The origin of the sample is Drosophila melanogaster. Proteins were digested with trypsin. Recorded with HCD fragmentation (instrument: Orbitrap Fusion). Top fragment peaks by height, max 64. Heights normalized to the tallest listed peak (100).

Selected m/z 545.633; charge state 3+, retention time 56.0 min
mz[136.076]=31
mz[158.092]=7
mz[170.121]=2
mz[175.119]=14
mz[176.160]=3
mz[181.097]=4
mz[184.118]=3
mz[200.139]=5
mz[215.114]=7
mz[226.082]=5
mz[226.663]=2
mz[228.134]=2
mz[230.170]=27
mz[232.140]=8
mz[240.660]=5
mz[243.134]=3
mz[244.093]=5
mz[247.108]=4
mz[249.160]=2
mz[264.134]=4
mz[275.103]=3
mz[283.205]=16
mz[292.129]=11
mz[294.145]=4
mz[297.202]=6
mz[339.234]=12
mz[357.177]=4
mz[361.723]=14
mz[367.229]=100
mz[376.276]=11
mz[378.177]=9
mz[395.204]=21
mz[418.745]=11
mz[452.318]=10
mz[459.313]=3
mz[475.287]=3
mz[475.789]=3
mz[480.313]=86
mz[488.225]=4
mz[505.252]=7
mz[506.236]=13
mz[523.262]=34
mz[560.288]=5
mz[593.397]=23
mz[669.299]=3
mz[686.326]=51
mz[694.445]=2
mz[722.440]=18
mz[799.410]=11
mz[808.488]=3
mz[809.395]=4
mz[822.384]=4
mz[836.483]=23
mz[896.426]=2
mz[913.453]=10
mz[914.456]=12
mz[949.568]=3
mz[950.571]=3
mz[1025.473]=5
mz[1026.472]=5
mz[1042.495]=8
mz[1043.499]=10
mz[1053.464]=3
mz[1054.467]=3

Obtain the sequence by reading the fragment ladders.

Neutral mass 1633.877 Da (precursor m/z 545.633, 3+).

Stepping through the y ions from the C-terminus, beginning from water plus a proton (19.018):
y1 175.119: +156.101 = R
y2 232.140: +57.021 = G
y3 395.204: +163.064 = Y
y4 523.262: +128.058 = Q
y5 686.326: +163.064 = Y
y6 799.410: +113.084 = L/I
y7 913.453: +114.043 = N
y8 1042.495: +129.042 = E
Last y ion to whole peptide (MH+): 592.39 = a gap (residues unknown)

b ladder, starting at 1.007 for a proton, read from the N-terminus:
b1 367.229: +366.222 = H with the terminal +229.16
b2 480.313: +113.084 = L/I
b3 593.397: +113.084 = L/I
b4 722.440: +129.043 = E
b5 836.483: +114.043 = N
b6 949.568: +113.085 = L/I

Record: peptide [+229.1629]-HIIENLYQYGR, matched; mass 1633.878 Da, calculated. Note that the steps do not separate L from I.

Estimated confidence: 0.99
Labelled peaks: [(367.229, "b1"), (480.313, "b2"), (686.326, "y5"), (523.262, "y4"), (136.076, "imm. Y"), (230.170, "whole tag"), (593.397, "b3"), (836.483, "b5"), (395.204, "y3"), (722.440, "b4"), (175.119, "y1"), (361.723, "b4^2"), (506.236, "y4-17"), (339.234, "a1"), (914.456, "y7+i"), (418.745, "b5^2"), (799.410, "y6"), (292.129, "internal YQ"), (913.453, "y7"), (1043.499, "y8+i"), (452.318, "a2"), (378.177, "y3-17"), (232.140, "y2"), (1042.495, "y8"), (505.252, "y4-18"), (158.092, "y1-17"), (215.114, "y2-17"), (297.202, "b3^2"), (244.093, "internal EN"), (240.660, "b2^2"), (226.082, "internal EN-18"), (1025.473, "y8-17"), (1026.472, "y8-17+i"), (200.139, "internal NL-28"), (357.177, "internal IEN"), (264.134, "internal YQ-28"), (950.571, "b6+i"), (808.488, "a5"), (184.118, "b1^2"), (475.789, "b6^2+i"), (949.568, "b6"), (475.287, "b6^2"), (243.134, "internal IE"), (669.299, "y5-17"), (694.445, "a4"), (228.134, "internal NL"), (896.426, "y7-17")]